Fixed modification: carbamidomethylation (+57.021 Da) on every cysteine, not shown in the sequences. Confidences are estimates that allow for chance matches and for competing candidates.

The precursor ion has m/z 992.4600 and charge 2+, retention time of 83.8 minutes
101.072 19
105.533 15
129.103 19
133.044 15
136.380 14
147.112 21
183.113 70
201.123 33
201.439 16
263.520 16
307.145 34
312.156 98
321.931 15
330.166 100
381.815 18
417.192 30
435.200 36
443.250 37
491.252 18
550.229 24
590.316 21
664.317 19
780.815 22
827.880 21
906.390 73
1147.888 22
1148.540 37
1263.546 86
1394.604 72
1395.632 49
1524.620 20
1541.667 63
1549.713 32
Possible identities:
1. VTELFMDNKNELDQCK, probability 0.99
PTMs: only the fixed ones
Formula: C83H134N22O30S2
Monoisotopic mass: 1982.9078 Da
Precursor mass error: -1.2 ppm
Intensity explained: 83%
From protein: Kinesin-like protein KIF11 (KIF11, P52732)
Position in protein: 436-451
Observed mass: 1982.905 Da
Residues the ladder does not order: V1-T2, N8-K9, N10-L12
Fragment assignments:
101.072 19 imm(Q)
105.533 15 unknown
129.103 19 y1-H2O
133.044 15 imm(C(cam))
136.380 14 unknown
147.112 21 y1
183.113 70 b2-H2O
201.123 33 b2
201.439 16 unknown
263.520 16 unknown
307.145 34 y2
312.156 98 b3-H2O
321.931 15 unknown
330.166 100 b3
381.815 18 unknown
417.192 30 y3-H2O
435.200 36 y3
443.250 37 b4
491.252 18 internal TELF
550.229 24 y4
590.316 21 b5
664.317 19 unknown
780.815 22 unknown
827.880 21 y13 2+
906.390 73 y7
1147.888 22 unknown
1148.540 37 y9
1263.546 86 y10
1394.604 72 y11
1395.632 49 unknown
1524.620 20 y12-NH3
1541.667 63 y12
1549.713 32 b13

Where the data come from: The sample was sourced from Homo sapiens. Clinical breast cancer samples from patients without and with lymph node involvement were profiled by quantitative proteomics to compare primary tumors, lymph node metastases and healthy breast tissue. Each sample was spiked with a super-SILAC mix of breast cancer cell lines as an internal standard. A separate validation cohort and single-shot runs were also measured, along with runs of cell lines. Sample details: material: cell line. Proteins were digested with trypsin. Fragmentation type: HCD.